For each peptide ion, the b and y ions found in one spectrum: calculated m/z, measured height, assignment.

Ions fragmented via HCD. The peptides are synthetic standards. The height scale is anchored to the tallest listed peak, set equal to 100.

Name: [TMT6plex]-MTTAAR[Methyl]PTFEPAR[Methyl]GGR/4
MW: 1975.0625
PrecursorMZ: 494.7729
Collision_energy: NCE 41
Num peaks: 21
175.119 49 y1
232.140 12 y2
289.162 28 y3
314.188 100 y6++
361.211 16 b1
378.709 4 y7++
438.252 11 b6++
452.243 14 y8++
462.258 20 b2
502.767 20 y9++
505.611 18 y14+++
537.302 19 b8++
539.294 25 y15+++
551.294 74 y10++
563.306 29 b3
582.317 5 b14+++
610.837 30 b9++
634.343 29 b4
675.358 41 b10++
705.380 15 b5
844.461 40 b13++

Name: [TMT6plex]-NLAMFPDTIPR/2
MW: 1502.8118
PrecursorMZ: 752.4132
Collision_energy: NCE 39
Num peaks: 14
175.119 48 y1
272.172 33 y2
344.213 45 b1
385.256 8 y3
457.297 34 b2
486.303 100 y4
528.334 44 b3
659.375 50 b4
698.383 19 y6
806.443 41 b5
976.492 12 y8
1018.523 24 b7
1047.529 23 y9
1160.613 26 y10

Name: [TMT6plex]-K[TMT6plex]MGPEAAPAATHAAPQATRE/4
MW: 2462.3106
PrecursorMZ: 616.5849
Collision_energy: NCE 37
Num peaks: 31
294.218 3 b1++
304.162 2 y2
351.182 6 y6++
359.738 2 b2++
388.249 6 b3++
405.209 2 y3
476.246 5 y4
490.749 8 y9++
501.296 19 b5++
536.815 34 b6++
540.969 13 b12+++
564.648 10 b13+++
572.333 100 b7++
587.428 2 b1
588.327 6 b14+++
604.305 4 y5
620.860 9 b8++
656.378 47 b9++
660.836 2 y13++
691.897 41 b10++
701.358 65 y6
742.421 34 b11++
772.395 36 y7
775.490 1 b3
843.432 34 y8
846.469 1 b13++
980.491 6 y9
1001.585 1 b5
1072.623 3 b6
1081.538 2 y10
1143.660 9 b7

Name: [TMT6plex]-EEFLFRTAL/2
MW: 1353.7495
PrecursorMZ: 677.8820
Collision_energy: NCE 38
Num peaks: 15
132.102 10 y1
203.139 14 y2
304.187 5 y3
359.213 38 b1
488.255 48 b2
526.292 52 b6++
576.816 14 b7++
607.356 19 y5
612.335 24 b8++
635.324 71 b3
720.440 19 y6
748.408 100 b4
867.509 33 y7
895.476 29 b5
996.551 29 y8

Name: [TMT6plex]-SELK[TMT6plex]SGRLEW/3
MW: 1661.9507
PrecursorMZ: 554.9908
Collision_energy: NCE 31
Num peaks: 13
205.097 56 y1
317.202 11 b1
446.245 56 b2
458.797 89 b4++
502.313 33 b5++
530.824 22 b6++
552.822 22 y7++
559.329 11 b3
608.874 11 b7++
609.364 100 y8++
673.885 44 y9++
729.938 11 b9++
747.378 22 y6

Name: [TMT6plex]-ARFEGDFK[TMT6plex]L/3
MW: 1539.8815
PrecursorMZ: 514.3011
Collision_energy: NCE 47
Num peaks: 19
132.102 9 y1
229.158 29 b2++
301.207 31 b1
302.692 2 b3++
367.213 15 b4++
395.724 5 b5++
453.238 100 b6++
457.308 9 b2
489.360 42 y2
526.772 4 b7++
636.428 24 y3
733.419 7 b4
751.455 2 y4
790.441 5 b5
808.477 15 y5
905.468 47 b6
937.519 2 y6
1052.536 12 b7
1084.588 3 y7

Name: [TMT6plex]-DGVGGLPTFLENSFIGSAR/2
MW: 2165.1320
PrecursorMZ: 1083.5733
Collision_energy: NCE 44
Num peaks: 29
175.119 39 y1
246.156 8 y2
333.188 5 y3
345.197 59 b1
390.210 19 y4
402.219 65 b2
501.287 31 b3
503.294 8 y5
558.308 52 b4
615.330 100 b5
650.362 9 y6
728.414 65 b6
737.394 8 y7
825.467 3 b7
833.433 2 y16++
851.437 20 y8
926.514 15 b8
980.480 8 y9
1073.583 8 b9
1093.564 6 y10
1186.667 3 b10
1240.632 6 y11
1315.710 2 b11
1341.680 3 y12
1438.733 16 y13
1551.817 1 y14
1608.838 2 y15
1665.859 3 y16
1821.949 6 y18

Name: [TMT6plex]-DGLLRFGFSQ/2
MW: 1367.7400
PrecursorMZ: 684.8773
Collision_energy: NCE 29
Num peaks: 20
147.076 33 y1
234.108 64 y2
345.197 100 b1
381.177 6 y3
392.748 36 b5++
402.219 12 b2
438.198 5 y4
466.282 14 b6++
494.793 8 b7++
515.303 24 b3
568.327 28 b8++
585.267 10 y5
611.843 83 b9++
628.387 20 b4
741.368 10 y6
784.488 7 b5
854.452 11 y7
967.536 5 y8
1024.557 62 y9
1222.678 5 b9

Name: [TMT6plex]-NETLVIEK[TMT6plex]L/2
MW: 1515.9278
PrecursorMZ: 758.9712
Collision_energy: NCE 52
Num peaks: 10
344.213 68 b1
473.256 94 b2
489.360 14 y2
574.303 100 b3
618.402 11 y3
687.387 39 b4
731.486 4 y4
786.456 13 b5
830.555 2 y5
899.540 1 b6

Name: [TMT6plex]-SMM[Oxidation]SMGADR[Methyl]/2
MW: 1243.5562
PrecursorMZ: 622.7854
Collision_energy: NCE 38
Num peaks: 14
189.135 100 y1
304.162 3 y2
317.202 20 b1
375.199 1 y3
432.220 5 y4
448.243 11 b2
563.261 16 y5
595.278 5 b3
650.293 10 y6
682.310 5 b4
813.351 2 b5
870.372 4 b6
941.409 2 b7
1056.436 7 b8